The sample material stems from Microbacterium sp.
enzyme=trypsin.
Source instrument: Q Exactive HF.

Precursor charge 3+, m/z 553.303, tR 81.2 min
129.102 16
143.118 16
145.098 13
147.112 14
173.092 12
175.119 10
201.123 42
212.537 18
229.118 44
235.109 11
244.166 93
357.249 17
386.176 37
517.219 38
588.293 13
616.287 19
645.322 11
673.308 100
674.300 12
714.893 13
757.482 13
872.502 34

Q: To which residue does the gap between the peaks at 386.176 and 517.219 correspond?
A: A gap of 131.043 fits methionine (M), residue mass 131.040.

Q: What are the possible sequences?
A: GRGDMVGLDSSIILPK (high)

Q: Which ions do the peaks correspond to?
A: 129.102 [y1-H2O]; 147.112 [y1]; 201.123 [internal-SI]; 229.118 [internal-LD]; 244.166 [y2]; 357.249 [y3]; 386.176 [b4]; 517.219 [b5]; 588.293 [a6]; 616.287 [b6]; 673.308 [b7]; 757.482 [y7]; 872.502 [y8]

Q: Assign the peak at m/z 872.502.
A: m/z 872.502 is y8: the last 8 residues (DSSIILPK), charge 1+.